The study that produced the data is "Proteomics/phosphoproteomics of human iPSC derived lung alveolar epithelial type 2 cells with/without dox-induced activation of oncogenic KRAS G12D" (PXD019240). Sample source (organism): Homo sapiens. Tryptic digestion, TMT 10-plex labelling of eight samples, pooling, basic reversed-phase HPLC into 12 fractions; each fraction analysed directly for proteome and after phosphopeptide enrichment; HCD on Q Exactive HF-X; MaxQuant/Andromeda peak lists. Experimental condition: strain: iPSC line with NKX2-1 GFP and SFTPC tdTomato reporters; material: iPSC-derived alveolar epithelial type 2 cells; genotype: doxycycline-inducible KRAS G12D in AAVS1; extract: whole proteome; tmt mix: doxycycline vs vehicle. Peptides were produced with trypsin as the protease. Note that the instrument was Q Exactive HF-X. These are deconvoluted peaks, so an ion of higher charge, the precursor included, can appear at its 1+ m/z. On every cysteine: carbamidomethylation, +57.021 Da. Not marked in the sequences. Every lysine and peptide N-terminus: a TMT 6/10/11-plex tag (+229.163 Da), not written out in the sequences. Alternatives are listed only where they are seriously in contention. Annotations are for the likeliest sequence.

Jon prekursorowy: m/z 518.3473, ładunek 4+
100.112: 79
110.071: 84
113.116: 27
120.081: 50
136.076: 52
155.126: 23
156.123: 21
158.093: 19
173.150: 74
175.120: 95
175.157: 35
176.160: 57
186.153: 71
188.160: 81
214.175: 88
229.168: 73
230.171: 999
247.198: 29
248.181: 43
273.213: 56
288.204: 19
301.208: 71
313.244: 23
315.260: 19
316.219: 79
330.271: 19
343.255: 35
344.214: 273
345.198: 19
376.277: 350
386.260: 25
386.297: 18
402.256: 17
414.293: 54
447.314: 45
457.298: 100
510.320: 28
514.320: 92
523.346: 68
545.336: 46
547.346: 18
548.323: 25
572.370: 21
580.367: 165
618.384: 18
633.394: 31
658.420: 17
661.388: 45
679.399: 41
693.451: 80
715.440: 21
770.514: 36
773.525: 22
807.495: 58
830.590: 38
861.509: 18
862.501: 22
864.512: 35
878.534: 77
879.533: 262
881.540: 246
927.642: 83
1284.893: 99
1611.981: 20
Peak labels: 230.171 whole tag; 273.213 a1; 301.208 b1; 376.277 y1; 386.297 a2; 414.293 b2; 545.336 b3; 572.370 b7++; 658.420 b4; 715.440 b5; 830.590 y3; 927.642 y4; 1284.893 y5
Plausible peptides:
- AIMLGAKPPKK (prob. 99%)
Monoisotopic mass: 2069.3570 Da
Precursor error: +1.5 ppm
Bond coverage: 9 of 10
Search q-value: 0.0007
Protein match: 40S small subunit processome assembly factor 1 (FSAF1, Q8NDD1)
Residues the ladder does not order: P9-K10